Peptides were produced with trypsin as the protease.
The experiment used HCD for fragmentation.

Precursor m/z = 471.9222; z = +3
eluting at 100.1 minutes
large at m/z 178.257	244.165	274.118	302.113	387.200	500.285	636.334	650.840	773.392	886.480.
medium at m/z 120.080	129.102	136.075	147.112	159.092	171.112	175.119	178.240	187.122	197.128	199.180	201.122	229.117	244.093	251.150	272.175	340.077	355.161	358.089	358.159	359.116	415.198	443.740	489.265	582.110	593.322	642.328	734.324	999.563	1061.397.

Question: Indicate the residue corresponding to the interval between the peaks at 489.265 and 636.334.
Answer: Taking the difference yields 147.069, in agreement with phenylalanine (F), residue mass 147.068.

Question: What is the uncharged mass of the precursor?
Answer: The neutral mass is 1412.745 Da, from (m/z − 1.00728) × 3.

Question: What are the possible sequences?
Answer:
  LN(deam)WILHFGTSPK - firm

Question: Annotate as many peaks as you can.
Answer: {"y1": 147.112, "y2": 244.165, "y5": 489.265, "y6": 636.334, "y7": 773.392, "y7^2+": 387.200, "y8": 886.480, "y8^2+": 443.740, "y9": 999.563, "y9^2+": 500.285, "y10^2+": 593.322, "y11^2+": 650.840, "b2": 229.117, "b3": 415.198, "y1-18": 129.102, "y11-17^2+": 642.328, "a2": 201.122, "internal LH": 251.150, "internal N(deam)W-28": 274.118, "internal N(deam)W": 302.113, "immonium F": 120.080, "immonium W": 159.092}

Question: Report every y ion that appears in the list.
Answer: y1, y2, y5, y6, y7, y8, y9, y10 and y11.

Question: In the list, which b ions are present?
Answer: b2 and b3.